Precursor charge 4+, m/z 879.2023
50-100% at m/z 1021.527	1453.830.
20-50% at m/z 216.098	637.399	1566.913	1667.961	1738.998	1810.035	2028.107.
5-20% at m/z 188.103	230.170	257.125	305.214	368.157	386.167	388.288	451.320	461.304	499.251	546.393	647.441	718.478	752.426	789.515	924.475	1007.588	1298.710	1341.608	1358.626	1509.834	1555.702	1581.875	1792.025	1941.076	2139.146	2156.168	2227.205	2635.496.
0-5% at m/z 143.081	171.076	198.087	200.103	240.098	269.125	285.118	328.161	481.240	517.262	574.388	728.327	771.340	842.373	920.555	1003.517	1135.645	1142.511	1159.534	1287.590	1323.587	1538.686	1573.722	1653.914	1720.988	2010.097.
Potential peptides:
1. NTSTINNGTQQQAQSMAATIK[TMTpro]PGDDWK[TMTpro], 99%
Chemical formula: C136[13C]14H243N39[15N]4O51S
Mass error: -0.4 ppm
Explained intensity: 81%
Bond coverage: 17 of 26
Source protein: Probable ATP-dependent RNA helicase DDX6 (Ddx6, D3ZD73)
Residues: 47-73
Protein's organism: Rattus norvegicus
Measured neutral mass: 3512.780 Da
Matched peaks:
ion	m/z
y(1)	451.320
y(2)	637.399
y(3)	752.426
y(5)	924.475
y(6)	1021.527
y(7)	1453.830
y(8)	1566.913
y(9)	1667.961
y(10)	1738.998
y(11)	1810.035
y(12)	1941.076
y(13)	2028.107
y(14)	2156.168
y(15)	2227.205
b(2)	216.098
b(5)	517.262
b(11)	1159.534
b(12)	1287.590
b(13)	1358.626
b(15)	1573.722
y(6)-H2O	1003.517
y(10)-H2O	1720.988
y(11)-H2O	1792.025
y(13)-H2O	2010.097
y(14)-NH3	2139.146
b(2)-H2O	198.087
b(3)-H2O	285.118
b(4)-H2O	386.167
b(5)-H2O	499.251
b(7)-NH3	728.327
b(11)-NH3	1142.511
b(13)-NH3	1341.608
b(15)-H2O	1555.702
a(2)	188.103
internal AA	143.081
internal QA	200.103
internal QQ	257.125
internal QQA	328.161
internal IK[TMTpro]	546.393
internal TIK[TMTpro]	647.441
internal ATIK[TMTpro]	718.478
tag ion	305.214

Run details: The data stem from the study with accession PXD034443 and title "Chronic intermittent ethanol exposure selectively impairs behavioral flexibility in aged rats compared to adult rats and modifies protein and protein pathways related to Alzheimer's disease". The sample was prepared from Rattus norvegicus. Recorded for this sample: material: hippocampus; time: young adult (8 weeks old at start); tmt mix: ethanol gavage and water gavage rats; fraction: 23. The protein sample was treated with trypsin for digestion. The instrument in this experiment was Q Exactive HF.